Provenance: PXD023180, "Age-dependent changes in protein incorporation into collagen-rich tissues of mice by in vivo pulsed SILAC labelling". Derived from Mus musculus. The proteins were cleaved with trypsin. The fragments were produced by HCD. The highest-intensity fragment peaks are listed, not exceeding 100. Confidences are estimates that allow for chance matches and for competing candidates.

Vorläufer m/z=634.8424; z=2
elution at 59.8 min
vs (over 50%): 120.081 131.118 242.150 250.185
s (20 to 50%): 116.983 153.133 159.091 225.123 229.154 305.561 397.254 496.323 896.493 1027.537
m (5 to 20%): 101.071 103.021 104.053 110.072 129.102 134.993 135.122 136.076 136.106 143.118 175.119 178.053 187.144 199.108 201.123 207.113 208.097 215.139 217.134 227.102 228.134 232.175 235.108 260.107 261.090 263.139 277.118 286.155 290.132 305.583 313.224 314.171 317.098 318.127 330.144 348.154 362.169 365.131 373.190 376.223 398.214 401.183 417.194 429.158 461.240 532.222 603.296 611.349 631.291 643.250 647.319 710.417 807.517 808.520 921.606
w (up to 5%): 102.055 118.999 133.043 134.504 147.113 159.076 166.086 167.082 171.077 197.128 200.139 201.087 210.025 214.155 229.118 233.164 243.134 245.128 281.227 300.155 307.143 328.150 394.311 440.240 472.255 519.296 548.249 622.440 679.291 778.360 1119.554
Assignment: LQMWVDVFPK(+6)
Assignment confidence: very high
Not ruled out: none found
Elemental formula: C55[13C]6H91N13O14S
Monoisotopic mass: 1267.6730 Da
Mass error: -2.2 ppm
Explained intensity: 51%
Backbone bonds with an ion: 8 of 9
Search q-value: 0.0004
Measured neutral mass: 1267.670 Da
Order not fixed by the main ion series: L1-Q2
Matched peaks: {"101.071": "immonium Q", "104.053": "immonium M", "120.081": "immonium F", "135.122": "y1-H2O", "136.106": "y1-NH3", "153.133": "y1", "159.091": "immonium W", "214.155": "a2", "217.134": "internal-FP-CO", "225.123": "b2-NH3", "232.175": "y2-H2O", "242.150": "b2", "245.128": "internal-FP", "250.185": "y2", "260.107": "internal-QM", "286.155": "internal-WV", "290.132": "internal-MW-CO", "314.171": "internal-VDV", "318.127": "internal-MW", "362.169": "internal-DVF", "373.190": "b3", "397.254": "y3", "401.183": "internal-WVD", "417.194": "internal-MWV", "440.240": "y7-NH3++", "461.240": "internal-VDVF", "496.323": "y4", "532.222": "internal-MWVD", "611.349": "y5", "710.417": "y6", "896.493": "y7", "1027.537": "y8"}